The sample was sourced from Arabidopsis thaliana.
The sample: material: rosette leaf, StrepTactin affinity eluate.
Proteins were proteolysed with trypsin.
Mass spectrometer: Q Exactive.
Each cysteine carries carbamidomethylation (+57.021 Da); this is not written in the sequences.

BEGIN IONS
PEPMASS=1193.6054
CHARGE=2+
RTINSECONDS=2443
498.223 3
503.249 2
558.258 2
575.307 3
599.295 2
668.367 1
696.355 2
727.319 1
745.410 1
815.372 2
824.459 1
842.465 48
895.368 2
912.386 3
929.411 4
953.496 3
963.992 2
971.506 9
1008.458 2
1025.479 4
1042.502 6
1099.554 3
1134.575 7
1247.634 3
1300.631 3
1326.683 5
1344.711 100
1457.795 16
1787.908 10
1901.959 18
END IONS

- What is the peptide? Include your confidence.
  1. INAWNSDQLPIYEPGLDDVVK (confidence 99%)

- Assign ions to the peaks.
  internal-PGLDD 498.22 | internal-PIYE 503.25 | y5 575.31 | b5 599.30 | y7 745.41 | y8-H2O 824.46 | y8 842.47 | b8-NH3 912.39 | b8 929.41 | y9-H2O 953.50 | y9 971.51 | b9-NH3 1025.48 | b9 1042.50 | y10 1134.58 | y12-H2O 1326.68 | y12 1344.71 | y13 1457.80 | y16 1787.91 | y17 1901.96

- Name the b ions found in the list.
  b5, b8 and b9.

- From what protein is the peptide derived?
  UDP-glucose 6-dehydrogenase 3 (UGD3, Q9LF33), residues 39 to 59.